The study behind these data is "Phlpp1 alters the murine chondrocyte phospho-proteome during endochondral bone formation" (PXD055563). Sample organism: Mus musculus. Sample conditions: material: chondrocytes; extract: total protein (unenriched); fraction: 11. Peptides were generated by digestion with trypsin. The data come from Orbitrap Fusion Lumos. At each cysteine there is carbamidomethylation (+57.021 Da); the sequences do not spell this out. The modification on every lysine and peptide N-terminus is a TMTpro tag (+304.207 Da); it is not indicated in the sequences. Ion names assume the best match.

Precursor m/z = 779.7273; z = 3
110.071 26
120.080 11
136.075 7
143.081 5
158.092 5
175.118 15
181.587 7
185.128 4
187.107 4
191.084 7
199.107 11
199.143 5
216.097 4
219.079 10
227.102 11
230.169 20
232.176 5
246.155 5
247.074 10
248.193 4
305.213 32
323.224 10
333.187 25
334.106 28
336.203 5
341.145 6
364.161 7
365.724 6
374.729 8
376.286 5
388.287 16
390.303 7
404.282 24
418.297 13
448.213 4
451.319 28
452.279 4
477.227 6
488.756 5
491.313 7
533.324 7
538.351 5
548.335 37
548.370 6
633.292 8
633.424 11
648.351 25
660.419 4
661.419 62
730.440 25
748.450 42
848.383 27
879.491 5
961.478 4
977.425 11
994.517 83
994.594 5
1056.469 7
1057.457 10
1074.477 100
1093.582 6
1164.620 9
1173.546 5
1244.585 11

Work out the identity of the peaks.
175.118: y1 +R, 246.155: y2 +A, 333.187: y3 +S, 448.213: y4 +D, 633.292: y6 +GQ, 848.383: y8 +NT, 977.425: y9 +E, 1074.477: y10 +P, 1173.546: y11 +V, 1244.585: y12 +A, 404.282: b1 +V, 491.313: b2 +S, 548.335: b3 +G, 661.419: b4 +I, 748.450: b5 +S, 879.491: b6 +M, 994.517: b7 +D, 1093.582: b8 +V, 1164.620: b9 +A, 158.092: y1-NH3, 216.097: y4-NH3(2+), 1056.469: y10-H2O, 1057.457: y10-NH3, 730.440: b5-H2O, 376.286: a1, 633.424: a4, 191.084: SM-CO internal, 199.107: PE-CO internal, 219.079: SM internal, 227.102: PE internal, 247.074: MD internal, 334.106: SMD internal, 341.145: PEN internal, 305.213: tag ion

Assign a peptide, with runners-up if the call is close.
VSGISMDVAVPENTGQDSAR 99%

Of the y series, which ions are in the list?
y1, y2, y3, y4, y6, y8, y9, y10, y11 and y12.

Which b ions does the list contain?
b1, b2, b3, b4, b5, b6, b7, b8 and b9.

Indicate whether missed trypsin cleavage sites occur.
Missed sites: 0.